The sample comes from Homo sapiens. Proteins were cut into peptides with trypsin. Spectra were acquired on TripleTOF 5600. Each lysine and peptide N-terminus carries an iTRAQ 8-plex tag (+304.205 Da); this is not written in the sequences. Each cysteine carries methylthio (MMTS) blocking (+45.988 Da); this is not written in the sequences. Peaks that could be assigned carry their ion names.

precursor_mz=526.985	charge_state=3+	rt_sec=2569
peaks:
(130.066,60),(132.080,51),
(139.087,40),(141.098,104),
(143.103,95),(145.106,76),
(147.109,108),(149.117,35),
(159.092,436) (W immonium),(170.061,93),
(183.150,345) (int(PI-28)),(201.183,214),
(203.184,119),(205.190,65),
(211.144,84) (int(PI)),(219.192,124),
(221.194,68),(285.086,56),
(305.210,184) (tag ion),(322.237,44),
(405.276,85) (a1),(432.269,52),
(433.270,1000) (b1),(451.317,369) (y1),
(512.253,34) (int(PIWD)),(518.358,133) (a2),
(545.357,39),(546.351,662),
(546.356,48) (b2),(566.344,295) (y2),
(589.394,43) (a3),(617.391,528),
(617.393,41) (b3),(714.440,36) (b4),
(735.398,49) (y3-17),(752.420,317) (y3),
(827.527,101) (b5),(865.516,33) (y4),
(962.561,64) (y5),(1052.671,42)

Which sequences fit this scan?
#1 QLAPIWDK [0.99]

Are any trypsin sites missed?
No missed cleavages.

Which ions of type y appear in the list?
y1, y2, y3, y4 and y5.

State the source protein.
Protein disulfide-isomerase (P4HB, P07237), residues 402 to 409.